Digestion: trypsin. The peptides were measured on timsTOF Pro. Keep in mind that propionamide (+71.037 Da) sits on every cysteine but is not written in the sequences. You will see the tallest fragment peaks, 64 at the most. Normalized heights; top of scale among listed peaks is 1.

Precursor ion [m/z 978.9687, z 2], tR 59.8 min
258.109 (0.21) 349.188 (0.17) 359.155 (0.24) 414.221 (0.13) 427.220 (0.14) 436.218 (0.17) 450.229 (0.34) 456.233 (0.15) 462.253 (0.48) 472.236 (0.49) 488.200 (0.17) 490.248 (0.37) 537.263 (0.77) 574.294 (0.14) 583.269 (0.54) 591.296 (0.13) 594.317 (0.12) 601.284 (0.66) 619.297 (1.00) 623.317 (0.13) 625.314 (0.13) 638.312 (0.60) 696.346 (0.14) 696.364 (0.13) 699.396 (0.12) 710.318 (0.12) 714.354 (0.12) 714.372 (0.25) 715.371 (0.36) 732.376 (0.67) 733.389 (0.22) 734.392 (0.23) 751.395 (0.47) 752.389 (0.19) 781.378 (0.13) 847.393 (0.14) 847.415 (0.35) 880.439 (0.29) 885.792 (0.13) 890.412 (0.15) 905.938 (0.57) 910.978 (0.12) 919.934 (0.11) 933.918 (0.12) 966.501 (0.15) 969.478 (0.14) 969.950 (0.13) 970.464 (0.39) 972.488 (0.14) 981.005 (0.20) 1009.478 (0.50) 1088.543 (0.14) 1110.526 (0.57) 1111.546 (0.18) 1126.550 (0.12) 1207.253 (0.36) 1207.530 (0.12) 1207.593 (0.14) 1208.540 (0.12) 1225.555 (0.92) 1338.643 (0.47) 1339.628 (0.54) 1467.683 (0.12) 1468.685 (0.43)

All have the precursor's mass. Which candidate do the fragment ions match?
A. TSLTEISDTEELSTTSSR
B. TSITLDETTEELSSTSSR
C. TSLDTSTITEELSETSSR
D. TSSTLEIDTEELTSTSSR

Selected: D, TSSTLEIDTEELTSTSSR.

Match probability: 99%
Assignments:
b3-18 258.109
y3 349.188
b4-18 359.155
y4 450.229
a5 462.253
b5-18 472.236
b5 490.248
y5 537.263
a6 591.296
b6-18 601.284
b6 619.297
y6 638.312
b7-18 714.372
b7 732.376
y7-18 733.389
y7 751.395
b8 847.415
y8 880.439
y17-17^2 919.934
precursor-18^2 969.950
precursor-17^2 970.464
y9 1009.478
y10 1110.526
y11-18 1207.530
y11-17 1208.540
y11 1225.555
y12 1338.643
y13 1467.683